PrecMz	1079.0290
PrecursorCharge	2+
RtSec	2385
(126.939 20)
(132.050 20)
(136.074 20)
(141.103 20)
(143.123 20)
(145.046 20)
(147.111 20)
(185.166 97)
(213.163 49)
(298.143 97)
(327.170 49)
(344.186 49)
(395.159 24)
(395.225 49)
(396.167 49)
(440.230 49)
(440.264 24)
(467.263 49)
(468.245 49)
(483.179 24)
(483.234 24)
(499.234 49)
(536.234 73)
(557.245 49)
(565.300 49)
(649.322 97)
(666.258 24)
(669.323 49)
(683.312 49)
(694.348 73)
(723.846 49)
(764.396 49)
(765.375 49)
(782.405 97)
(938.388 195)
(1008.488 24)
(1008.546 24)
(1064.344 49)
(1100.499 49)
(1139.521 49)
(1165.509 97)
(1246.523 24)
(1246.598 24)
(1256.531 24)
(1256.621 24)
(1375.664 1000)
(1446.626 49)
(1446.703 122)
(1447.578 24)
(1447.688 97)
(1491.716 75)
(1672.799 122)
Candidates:
* VLSANPEAPLNIEC(+57.02)LMEEK | very high, 99%
Calculated monoisotopic mass: 2156.0493 Da | Cleavages seen: 9 of 18 | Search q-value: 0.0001
Fragment ions: 1375.664 -> y_11, 938.388 -> y_7, 1446.703 -> y_12, 1672.799 -> y_14, 185.166 -> a_2, 649.322 -> y_5, 782.405 -> b_8, 1165.509 -> y_9, 1491.716 -> b_14-NH3, 536.234 -> y_4, 694.348 -> b_7-NH3, 213.163 -> b_2, 467.263 -> b_5-H2O, 468.245 -> b_5-NH3, 565.300 -> b_6-NH3, 723.846 -> y_12++, 764.396 -> b_8-H2O, 765.375 -> b_8-NH3, 147.111 -> y_1

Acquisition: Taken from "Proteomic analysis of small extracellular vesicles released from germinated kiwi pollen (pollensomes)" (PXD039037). The sample originates from Actinidia chinensis. Sample conditions: material: extracellular vesicles from pollen; treatment: germinated pollen; medium: germination medium (10% sucrose, boric acid, calcium nitrate). Protease for the digest: trypsin. Analysis was carried out on TripleTOF 6600.